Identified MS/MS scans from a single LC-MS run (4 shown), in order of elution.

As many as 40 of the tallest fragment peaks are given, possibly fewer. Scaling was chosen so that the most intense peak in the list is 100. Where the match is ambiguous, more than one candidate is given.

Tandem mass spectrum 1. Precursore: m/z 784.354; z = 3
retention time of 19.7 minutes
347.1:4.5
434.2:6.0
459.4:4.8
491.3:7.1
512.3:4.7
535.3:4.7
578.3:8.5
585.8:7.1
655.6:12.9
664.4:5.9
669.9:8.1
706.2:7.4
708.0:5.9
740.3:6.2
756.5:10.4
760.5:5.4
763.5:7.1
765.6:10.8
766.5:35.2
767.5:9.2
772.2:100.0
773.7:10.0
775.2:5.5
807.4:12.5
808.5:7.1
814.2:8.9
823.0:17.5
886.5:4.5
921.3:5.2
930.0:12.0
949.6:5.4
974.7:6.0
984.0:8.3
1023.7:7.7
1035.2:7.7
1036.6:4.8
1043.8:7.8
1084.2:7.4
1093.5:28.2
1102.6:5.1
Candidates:
  APNTPASGANGDGSMSQTQSGSTVK with an M+1 precursor (85%)
  anything else (15%)
Matched peaks:
  347.1 y3
  434.2 y4
  491.3 y5
  535.3 b6-NH3
  578.3 y6
  763.5 b17-H2O++
  772.2 b17++
  807.4 y8
  808.5 y8 M+1
  814.2 b18-H2O++
  823.0 b18++
  984.0 y21++
  1093.5 b24-H2O++ or b13-NH3
  1102.6 b24++

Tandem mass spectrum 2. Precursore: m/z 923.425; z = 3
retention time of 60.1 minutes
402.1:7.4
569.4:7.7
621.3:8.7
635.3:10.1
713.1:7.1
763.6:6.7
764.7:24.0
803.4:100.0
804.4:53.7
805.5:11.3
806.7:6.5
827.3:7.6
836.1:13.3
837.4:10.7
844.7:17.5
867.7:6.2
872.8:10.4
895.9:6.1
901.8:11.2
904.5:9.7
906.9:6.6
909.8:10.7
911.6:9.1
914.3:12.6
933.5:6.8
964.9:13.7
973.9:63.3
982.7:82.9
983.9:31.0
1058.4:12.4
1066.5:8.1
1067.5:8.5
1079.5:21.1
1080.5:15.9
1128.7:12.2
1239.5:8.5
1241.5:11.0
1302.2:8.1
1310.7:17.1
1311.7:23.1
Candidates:
  AYHEQLSVAEITN(deam)AC(cam)FEPANQM(ox)VK with an M+1 precursor (90%)
Matched peaks:
  402.1 y7++
  621.3 b11++
  635.3 y5
  713.1 y12++
  803.4 y7
  804.4 y7 M+1
  836.1 b15-H2O++
  914.3 y8-H2O
  973.9 b17-H2O++
  982.7 b17++
  1058.4 b19-NH3++ or b19-H2O++
  1067.5 b19++
  1079.5 y9
  1080.5 y9 M+1
  1128.7 b10
  1239.5 y10
  1241.5 b11
  1302.2 b23-H2O++
  1310.7 y11

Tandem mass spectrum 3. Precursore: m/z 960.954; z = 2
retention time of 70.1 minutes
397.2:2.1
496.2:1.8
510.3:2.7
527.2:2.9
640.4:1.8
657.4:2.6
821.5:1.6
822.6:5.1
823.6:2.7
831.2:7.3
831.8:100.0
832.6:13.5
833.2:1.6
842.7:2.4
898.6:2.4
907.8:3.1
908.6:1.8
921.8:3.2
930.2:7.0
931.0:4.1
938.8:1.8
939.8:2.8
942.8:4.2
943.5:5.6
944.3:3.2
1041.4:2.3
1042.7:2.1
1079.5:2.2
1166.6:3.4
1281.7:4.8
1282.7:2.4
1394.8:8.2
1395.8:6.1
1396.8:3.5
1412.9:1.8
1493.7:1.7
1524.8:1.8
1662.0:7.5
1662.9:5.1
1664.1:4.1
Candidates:
  (carb)-DTAPVLDSDGSYFIYSK (85%)
  anything else (15%)
Matched peaks:
  397.2 y3
  510.3 y4
  527.2 b5
  657.4 y5
  822.6 y15-H2O++
  831.8 y15++
  842.7 b8
  907.8 y7
  908.6 y7 M+1
  1079.5 y9
  1166.6 y10
  1281.7 y11
  1282.7 y11 M+1
  1394.8 y12
  1395.8 y12 M+1
  1524.8 b14
  1662.0 y15
  1662.9 y15 M+1

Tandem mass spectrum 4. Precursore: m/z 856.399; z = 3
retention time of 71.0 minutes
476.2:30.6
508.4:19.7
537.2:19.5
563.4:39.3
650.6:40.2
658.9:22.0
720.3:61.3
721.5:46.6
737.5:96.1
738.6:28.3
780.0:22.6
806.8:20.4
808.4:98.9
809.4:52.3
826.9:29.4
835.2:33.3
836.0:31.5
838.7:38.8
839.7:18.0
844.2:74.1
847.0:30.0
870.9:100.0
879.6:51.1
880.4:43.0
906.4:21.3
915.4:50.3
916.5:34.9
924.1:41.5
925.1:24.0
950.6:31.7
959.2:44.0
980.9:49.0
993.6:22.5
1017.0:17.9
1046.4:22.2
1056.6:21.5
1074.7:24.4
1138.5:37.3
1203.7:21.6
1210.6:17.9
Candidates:
  LC(cam)YVALDFEQEM(ox)ATAASSSSLEK with an M+1 precursor (85%)
  anything else (15%)
Matched peaks:
  476.2 y4
  508.4 a4
  563.4 y5
  650.6 y6
  720.3 b6
  737.5 y7
  738.6 y7 M+1
  808.4 y8
  809.4 y8 M+1
  870.9 b15-H2O++
  879.6 y9
  906.4 b16-H2O++
  915.4 b16++
  924.1 y17++
  959.2 b17++
  980.9 y18++
  993.6 b18-H2O++
  1046.4 b19++
  1056.6 y20-H2O++
  1210.6 b22++

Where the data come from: Sample species: Mus musculus. The sample: material: brain cortex; time: embryonic day 18. Digestion enzyme: trypsin. The mass spectrometer used was Orbitrap Exploris 480, with CID as the fragmentation method. Low-resolution MS/MS; allow 0.5 m/z on fragment masses.